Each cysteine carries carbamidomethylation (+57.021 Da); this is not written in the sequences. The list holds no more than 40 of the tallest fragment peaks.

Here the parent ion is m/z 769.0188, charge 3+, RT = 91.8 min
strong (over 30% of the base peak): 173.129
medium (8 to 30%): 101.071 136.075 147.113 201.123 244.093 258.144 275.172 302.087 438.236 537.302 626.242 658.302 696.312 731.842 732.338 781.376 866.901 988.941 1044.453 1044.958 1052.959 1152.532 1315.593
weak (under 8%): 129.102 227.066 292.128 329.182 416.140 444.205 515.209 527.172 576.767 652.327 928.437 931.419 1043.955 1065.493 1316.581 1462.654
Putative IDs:
  SLQDEGNVFYSHFEDVYQK, probability 0.99
Mods: none | Molecular formula: C104H145N25O35 | Theoretical neutral mass: 2304.0335 Da | Precursor mass error: +0.5 ppm | Source protein: ABM domain-containing protein (BSQ49_11405, A0A3S6QX41) | Position in protein: 29-47 | Precursor neutral mass: 2304.035 Da | Order taken from the database: S1-L2, G6-V8
Peak assignments:
  147.113 y1
  275.172 y2
  438.236 y3
  537.302 y4
  652.327 y5
  781.376 y6
  928.437 y7
  1065.493 y8
  1152.532 y9
  576.767 y9(2+)
  1315.593 y10
  658.302 y10(2+)
  1462.654 y11
  731.842 y11(2+)
  866.901 y14(2+)
  931.419 y15(2+)
  988.941 y16(2+)
  1052.959 y17(2+)
  201.123 b2
  329.182 b3
  444.205 b4
  129.102 y1-H2O
  258.144 y2-NH3
  1043.955 y17-H2O(2+)
  1044.453 y17-NH3(2+)
  173.129 a2
  244.093 internal-QD
  292.128 internal-YQ
  416.140 internal-DEGN
  101.071 imm(Q)
  136.075 imm(Y)
  732.338 y11(2+) M+1
  1044.958 y17-NH3(2+) M+1

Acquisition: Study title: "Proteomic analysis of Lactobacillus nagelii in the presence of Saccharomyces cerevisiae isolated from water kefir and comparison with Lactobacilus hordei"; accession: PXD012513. Sample details: organism: Liquorilactobacillus hordei; strain: TMW 1.1822; material: whole culture cells; treatment: none (single culture); time: 10 hour; medium: water kefir medium. Proteins were digested with trypsin. Note that the data were acquired on Q Exactive HF with HCD fragmentation.